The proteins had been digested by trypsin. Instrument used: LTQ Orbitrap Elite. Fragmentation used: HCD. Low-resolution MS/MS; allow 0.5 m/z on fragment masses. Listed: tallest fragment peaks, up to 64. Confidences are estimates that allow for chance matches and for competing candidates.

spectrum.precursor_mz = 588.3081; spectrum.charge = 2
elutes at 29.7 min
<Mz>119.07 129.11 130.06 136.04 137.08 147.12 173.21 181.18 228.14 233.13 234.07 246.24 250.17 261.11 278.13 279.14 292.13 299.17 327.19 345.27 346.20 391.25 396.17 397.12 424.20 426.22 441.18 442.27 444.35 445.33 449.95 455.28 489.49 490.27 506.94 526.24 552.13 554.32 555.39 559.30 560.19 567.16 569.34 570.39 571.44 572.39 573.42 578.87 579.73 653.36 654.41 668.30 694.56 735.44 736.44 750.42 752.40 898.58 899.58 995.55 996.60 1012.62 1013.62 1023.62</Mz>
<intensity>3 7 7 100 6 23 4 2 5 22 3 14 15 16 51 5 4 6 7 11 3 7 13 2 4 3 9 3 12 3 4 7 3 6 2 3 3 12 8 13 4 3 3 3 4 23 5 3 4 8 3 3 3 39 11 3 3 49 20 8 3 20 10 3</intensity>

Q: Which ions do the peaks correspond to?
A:
* 147.12 = y1 +K
* 246.24 = y2 +V
* 345.27 = y3 +V
* 444.35 = y4 +V
* 572.39 = y5 +Q
* 735.44 = y6 +Y
* 898.58 = y7 +Y
* 1012.62 = y8 +N
* 506.94 = y8 2+
* 278.13 = b2 +YN
* 441.18 = b3 +Y
* 129.11 = y1-H2O
* 228.14 = y2-H2O
* 327.19 = y3-H2O
* 995.55 = y8-NH3
* 261.11 = b2-NH3
* 424.20 = b3-NH3
* 250.17 = a2
* 442.27 = b3 isotope
* 445.33 = y4 isotope
* 573.42 = y5 isotope
* 736.44 = y6 isotope
* 899.58 = y7 isotope
* 996.60 = y8-NH3 isotope
* 1013.62 = y8 isotope

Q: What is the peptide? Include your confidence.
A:
1. YNYYQVVVK, 99%

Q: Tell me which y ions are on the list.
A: y1, y2, y3, y4, y5, y6, y7 and y8.

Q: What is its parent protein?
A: Uncharacterized protein (Ccel_2736, B8I7H4, Ruminiclostridium cellulolyticum), residues 69 to 77.

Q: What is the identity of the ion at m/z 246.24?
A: You are looking at y2 at m/z 246.24, which corresponds to the last 2 residues (VK), charge 1+.

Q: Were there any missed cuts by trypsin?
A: None present.